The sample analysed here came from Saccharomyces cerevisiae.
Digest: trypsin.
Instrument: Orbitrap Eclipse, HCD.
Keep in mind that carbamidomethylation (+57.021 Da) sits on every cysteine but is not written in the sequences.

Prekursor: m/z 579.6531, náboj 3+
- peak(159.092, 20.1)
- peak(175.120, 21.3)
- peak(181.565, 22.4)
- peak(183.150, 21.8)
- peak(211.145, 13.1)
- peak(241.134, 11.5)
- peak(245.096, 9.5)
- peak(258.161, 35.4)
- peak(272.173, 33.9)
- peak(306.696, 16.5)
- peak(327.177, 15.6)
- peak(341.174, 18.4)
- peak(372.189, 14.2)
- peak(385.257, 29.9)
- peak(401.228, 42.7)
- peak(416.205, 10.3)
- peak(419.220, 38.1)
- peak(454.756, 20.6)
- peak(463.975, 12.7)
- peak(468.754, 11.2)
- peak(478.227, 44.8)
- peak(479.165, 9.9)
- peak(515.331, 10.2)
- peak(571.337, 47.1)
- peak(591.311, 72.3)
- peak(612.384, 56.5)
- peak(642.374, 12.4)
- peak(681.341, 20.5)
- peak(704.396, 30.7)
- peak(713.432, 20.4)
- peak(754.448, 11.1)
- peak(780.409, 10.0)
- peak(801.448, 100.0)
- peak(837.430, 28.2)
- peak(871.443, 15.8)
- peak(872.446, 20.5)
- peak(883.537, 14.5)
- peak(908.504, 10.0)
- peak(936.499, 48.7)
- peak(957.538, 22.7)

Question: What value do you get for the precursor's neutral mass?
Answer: 1735.937 Da, i.e. (m/z − 1.00728) × 3.

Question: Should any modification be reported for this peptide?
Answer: Yes. Present: acetylation on K2.

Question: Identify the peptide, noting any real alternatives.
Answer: MK(ac)ELHVGVPLLSSER (high) or (ac)-MKELHVGVPLLSSER (very low)
The site of the modification is ambiguous.

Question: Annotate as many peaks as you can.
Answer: 175.120 = y1 | 183.150 = int PL-CO | 211.145 = int PL | 341.174 = b5(2+) | 401.228 = y7(2+) | 419.220 = b7(2+) | 468.754 = b8(2+) | 478.227 = y4 | 591.311 = y5 | 681.341 = b5 | 704.396 = y6 | 780.409 = b6 | 801.448 = y7 | 837.430 = b7 | 908.504 = a8 | 936.499 = b8 | 957.538 = y9